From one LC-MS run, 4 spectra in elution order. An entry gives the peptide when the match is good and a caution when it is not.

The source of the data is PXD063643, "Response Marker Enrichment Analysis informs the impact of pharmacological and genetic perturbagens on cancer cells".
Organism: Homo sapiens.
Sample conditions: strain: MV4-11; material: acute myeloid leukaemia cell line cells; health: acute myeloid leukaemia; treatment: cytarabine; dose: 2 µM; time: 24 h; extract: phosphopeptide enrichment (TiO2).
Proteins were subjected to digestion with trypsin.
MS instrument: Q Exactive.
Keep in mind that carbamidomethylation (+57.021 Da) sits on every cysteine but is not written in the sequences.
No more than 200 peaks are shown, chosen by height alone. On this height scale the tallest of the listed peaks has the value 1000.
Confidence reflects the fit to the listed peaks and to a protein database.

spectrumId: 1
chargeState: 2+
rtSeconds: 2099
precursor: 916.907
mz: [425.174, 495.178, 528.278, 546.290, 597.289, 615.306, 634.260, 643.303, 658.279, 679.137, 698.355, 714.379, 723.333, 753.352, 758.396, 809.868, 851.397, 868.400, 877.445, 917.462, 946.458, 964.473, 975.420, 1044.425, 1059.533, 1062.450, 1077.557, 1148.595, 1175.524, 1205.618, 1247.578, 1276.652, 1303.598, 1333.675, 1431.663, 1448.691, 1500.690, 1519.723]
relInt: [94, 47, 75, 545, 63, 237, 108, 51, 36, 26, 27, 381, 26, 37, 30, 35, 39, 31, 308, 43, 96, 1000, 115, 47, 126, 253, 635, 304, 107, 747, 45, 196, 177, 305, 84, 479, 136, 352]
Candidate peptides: {"SQANGAGALSYVS[Phospho]PNTSK picked at isotope +1": "85%", "none of these": "15%"}
Protein's organism: Homo sapiens | Measured neutral mass: 1831.799 Da (M+1 peak) | Order not shown by the fragments: S1-N4, G5-A6, G7-A8, Y11-S13, P14-K18
Marked peaks:
  964.473 y9-H3PO4+
  1205.618 y12-H3PO4+
  1077.557 y10-H3PO4+
  546.290 y5+
  714.379 y7-H3PO4+
  877.445 y8-H3PO4+
  1333.675 y14-H3PO4+
  1148.595 y11-H3PO4+
  1062.450 y9+
  615.306 y6-H3PO4+
  1276.652 y13-H3PO4+
  1303.598 y12+
  975.420 y8+
  1175.524 y10+
  1431.663 y14+
  528.278 y5-H2O+
  643.303 y12-H2O++
  753.352 b9-NH3+

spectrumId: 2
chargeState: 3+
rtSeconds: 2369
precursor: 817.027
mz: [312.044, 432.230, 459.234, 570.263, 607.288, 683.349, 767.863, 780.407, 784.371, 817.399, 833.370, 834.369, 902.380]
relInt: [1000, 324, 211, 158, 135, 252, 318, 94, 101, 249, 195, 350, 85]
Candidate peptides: {"DGLHFLPHASSSAQS[Phospho]PCGSPGMK picked at isotope +1": "70%", "DGLHFLPHASSS[Phospho]AQSPCGSPGMK picked at isotope +1": "5%", "none of these": "25%"}
The fragments leave the site open.
Measured neutral mass: 2448.059 Da (M+1 peak)
Marked peaks, taking the likeliest candidate:
  834.369 y17-H3PO4++
  432.230 y4+
  683.349 b6+
  459.234 b8++
  833.370 y8+
  570.263 b5+
  780.407 b7+
  902.380 y9-H3PO4+

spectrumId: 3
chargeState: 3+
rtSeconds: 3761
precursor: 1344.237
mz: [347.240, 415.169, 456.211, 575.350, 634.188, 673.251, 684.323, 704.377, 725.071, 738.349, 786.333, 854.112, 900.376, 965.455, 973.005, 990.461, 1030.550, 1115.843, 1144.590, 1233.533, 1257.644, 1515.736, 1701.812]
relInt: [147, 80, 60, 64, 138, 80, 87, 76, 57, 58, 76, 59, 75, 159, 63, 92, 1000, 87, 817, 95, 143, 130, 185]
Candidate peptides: {"MAVES[Phospho]PSDSAENGQQIMDEPMGEEEINPQTEEVSIK picked at isotope +2": "25%", "MAVES[Phospho]PSDSAEN[Deamidated]GQQIMDEPMGEEEINPQTEEVSIK picked at isotope +1": "20%", "MAVESPS[Phospho]DSAENGQQIMDEPMGEEEINPQTEEVSIK picked at isotope +2": "5%", "MAVESPSDS[Phospho]AENGQQIMDEPMGEEEINPQTEEVSIK picked at isotope +2": "5%", "none of these": "45%"}
Measured neutral mass: 4029.689 Da (M+2 peak)
Marked peaks, taking the likeliest candidate:
  1030.550 y9+
  1144.590 y10+
  1701.812 y15+
  965.455 y17++
  1257.644 y11+
  1515.736 y13+
  673.251 int. PMGEEE
  704.377 y6+
  575.350 y5+
  456.211 int. PQTE

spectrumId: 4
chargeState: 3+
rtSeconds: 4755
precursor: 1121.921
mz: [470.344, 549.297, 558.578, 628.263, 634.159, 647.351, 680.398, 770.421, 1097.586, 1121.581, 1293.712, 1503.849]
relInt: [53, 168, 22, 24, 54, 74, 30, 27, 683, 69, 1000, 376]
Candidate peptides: {"STEPELIQVKS[Phospho]ELPLDPLPVPTEEGNPLLK picked at isotope +1": "30%", "S[Phospho]TEPELIQVKSELPLDPLPVPTEEGNPLLK picked at isotope +1": "20%", "ST[Phospho]EPELIQVKSELPLDPLPVPTEEGNPLLK picked at isotope +1": "10%", "none of these": "40%"}
The fragments leave the site open.
Measured neutral mass: 3362.741 Da (M+1 peak)
Marked peaks, taking the likeliest candidate:
  1293.712 y12+
  1097.586 y10+
  1503.849 y14+
  549.297 y10++
  647.351 y12++
  1121.581 precursor+++
  680.398 int. PELIQV
  628.263 int. PTEEGN